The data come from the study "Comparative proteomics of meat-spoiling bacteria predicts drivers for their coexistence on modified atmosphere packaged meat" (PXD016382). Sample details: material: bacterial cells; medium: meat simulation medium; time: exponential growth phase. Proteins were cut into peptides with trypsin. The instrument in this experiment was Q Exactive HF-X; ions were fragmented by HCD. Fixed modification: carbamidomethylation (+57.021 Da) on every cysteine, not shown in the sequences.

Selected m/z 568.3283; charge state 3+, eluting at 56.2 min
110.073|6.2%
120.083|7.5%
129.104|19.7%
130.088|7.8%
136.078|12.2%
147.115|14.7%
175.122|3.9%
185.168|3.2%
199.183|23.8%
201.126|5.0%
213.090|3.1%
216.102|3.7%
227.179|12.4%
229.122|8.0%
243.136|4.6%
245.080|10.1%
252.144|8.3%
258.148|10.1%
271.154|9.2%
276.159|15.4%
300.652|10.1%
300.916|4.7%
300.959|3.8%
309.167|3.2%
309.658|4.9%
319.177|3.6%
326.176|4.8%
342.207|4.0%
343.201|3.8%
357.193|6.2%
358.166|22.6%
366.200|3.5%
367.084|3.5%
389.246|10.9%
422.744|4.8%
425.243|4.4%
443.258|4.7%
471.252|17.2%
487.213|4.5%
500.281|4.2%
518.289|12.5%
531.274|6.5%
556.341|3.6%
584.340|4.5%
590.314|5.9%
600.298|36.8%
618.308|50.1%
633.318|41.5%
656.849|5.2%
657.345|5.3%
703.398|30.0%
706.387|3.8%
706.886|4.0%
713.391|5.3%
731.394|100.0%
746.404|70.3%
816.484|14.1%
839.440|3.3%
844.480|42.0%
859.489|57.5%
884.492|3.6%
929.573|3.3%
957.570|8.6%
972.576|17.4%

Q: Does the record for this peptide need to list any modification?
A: No, there is none to report.

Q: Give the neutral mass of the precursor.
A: Neutral mass: 1701.963 Da; formula: (m/z − 1.00728) × 3.

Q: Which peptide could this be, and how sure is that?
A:
  RNPYSIILLDEIEK [secure, 99%]

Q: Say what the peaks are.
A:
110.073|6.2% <n/a>
120.083|7.5% <n/a>
129.104|19.7% <y1-H2O>
130.088|7.8% <y1-NH3>
136.078|12.2% <immonium Y>
147.115|14.7% <y1>
175.122|3.9% <n/a>
185.168|3.2% <n/a>
199.183|23.8% <int. II-CO>
201.126|5.0% <int. SI>
213.090|3.1% <n/a>
216.102|3.7% <n/a>
227.179|12.4% <int. II>
229.122|8.0% <int. LD>
243.136|4.6% <int. EI>
245.080|10.1% <int. DE>
252.144|8.3% <n/a>
258.148|10.1% <y2-H2O>
271.154|9.2% <b2>
276.159|15.4% <y2>
300.652|10.1% <b5-H2O++>
300.916|4.7% <n/a>
300.959|3.8% <n/a>
309.167|3.2% <n/a>
309.658|4.9% <b5++>
319.177|3.6% <n/a>
326.176|4.8% <n/a>
342.207|4.0% <int. LLD>
343.201|3.8% <n/a>
357.193|6.2% <b6-H2O++>
358.166|22.6% <int. LDE>
366.200|3.5% <b6++>
367.084|3.5% <n/a>
389.246|10.9% <y3>
422.744|4.8% <b7++>
425.243|4.4% <n/a>
443.258|4.7% <n/a>
471.252|17.2% <int. LLDE>
487.213|4.5% <int. DEIE>
500.281|4.2% <y4-H2O>
518.289|12.5% <y4>
531.274|6.5% <b4>
556.341|3.6% <n/a>
584.340|4.5% <b10-H2O++>
590.314|5.9% <a5>
600.298|36.8% <b5-H2O>
618.308|50.1% <b5>
633.318|41.5% <y5>
656.849|5.2% <n/a>
657.345|5.3% <n/a>
703.398|30.0% <a6>
706.387|3.8% <n/a>
706.886|4.0% <n/a>
713.391|5.3% <n/a>
731.394|100.0% <b6>
746.404|70.3% <y6>
816.484|14.1% <a7>
839.440|3.3% <n/a>
844.480|42.0% <b7>
859.489|57.5% <y7>
884.492|3.6% <n/a>
929.573|3.3% <a8>
957.570|8.6% <b8>
972.576|17.4% <y8>

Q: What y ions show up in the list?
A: y1, y2, y3, y4, y5, y6, y7 and y8.

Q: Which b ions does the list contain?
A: b2, b4, b5, b6, b7 and b8.

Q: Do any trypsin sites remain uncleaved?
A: Number missed: 1, directly after R1.

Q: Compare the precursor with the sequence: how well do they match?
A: m/z calculated: 568.3173. Resulting error: +19.3 ppm.